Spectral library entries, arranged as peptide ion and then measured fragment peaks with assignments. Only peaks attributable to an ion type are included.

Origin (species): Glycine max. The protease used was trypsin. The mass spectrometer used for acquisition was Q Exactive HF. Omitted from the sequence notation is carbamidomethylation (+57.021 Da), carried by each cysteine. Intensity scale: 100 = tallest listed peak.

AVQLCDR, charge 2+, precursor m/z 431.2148
72.081   61 [immonium V],
84.045   15 [immonium Q-NH3],
86.097   100 [immonium L/I],
88.040   4 [immonium D],
101.071   22 [immonium Q],
133.043   7 [immonium C(cam)],
143.118   78 [a2],
158.093   4 [y1-NH3],
171.113   21 [b2],
175.119   25 [y1],
214.154   2 [internal-QL-CO],
228.134   3 [internal-VQ],
242.149   2 [internal-QL],
273.119   6 [y2-NH3],
290.145   6 [y2],
299.170   5 [b3],
337.158   14 [y5-H2O++],
433.148   2 [y3-NH3],
450.176   14 [y3],
563.260   15 [y4],
674.290   6 [y5-NH3],
691.311   12 [y5]
Certainty: 99%